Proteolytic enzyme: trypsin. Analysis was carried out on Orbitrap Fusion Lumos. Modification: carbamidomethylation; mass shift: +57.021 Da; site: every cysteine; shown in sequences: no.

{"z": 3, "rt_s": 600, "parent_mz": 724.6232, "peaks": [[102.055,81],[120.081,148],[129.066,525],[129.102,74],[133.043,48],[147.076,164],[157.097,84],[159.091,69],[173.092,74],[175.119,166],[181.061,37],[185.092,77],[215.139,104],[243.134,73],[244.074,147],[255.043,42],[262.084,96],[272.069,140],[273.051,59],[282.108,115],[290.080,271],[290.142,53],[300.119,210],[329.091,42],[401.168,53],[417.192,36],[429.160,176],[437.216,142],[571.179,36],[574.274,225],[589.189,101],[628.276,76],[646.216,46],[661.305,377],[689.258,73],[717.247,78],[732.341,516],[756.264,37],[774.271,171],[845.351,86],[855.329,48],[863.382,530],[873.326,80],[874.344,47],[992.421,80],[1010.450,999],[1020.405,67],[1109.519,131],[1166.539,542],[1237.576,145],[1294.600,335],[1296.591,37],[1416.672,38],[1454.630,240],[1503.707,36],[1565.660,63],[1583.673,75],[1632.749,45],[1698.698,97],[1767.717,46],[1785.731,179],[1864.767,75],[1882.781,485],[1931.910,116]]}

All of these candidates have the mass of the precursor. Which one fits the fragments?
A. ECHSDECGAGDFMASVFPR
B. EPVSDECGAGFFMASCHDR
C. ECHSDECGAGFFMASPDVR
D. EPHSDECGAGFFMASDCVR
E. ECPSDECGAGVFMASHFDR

E = ECPSDECGAGVFMASHFDR.

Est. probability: 99%
Assignments: a1 at 102.06, imm. F at 120.08, internal GA at 129.07, internal GV-CO at 129.10, imm. C(cam) at 133.04, internal GV at 157.10, y1 at 175.12, internal PS at 185.09, a2 at 262.08, b2-H2O at 272.07, internal PSD-H2O at 282.11, b2 at 290.08, y2 at 290.14, internal PSD at 300.12, internal PSDE at 429.16, y3 at 437.22, b5-H2O at 571.18, y4 at 574.27, b5 at 589.19, internal PSDECG at 646.22, y5 at 661.31, y6 at 732.34, y7 at 863.38, y8 at 1010.45, y9 at 1109.52, y10 at 1166.54, y11 at 1237.58, y12 at 1294.60, y13 at 1454.63, y14-H2O at 1565.66, y14 at 1583.67, y15 at 1698.70, y16-H2O at 1767.72, y16 at 1785.73, y17-H2O at 1864.77, y17 at 1882.78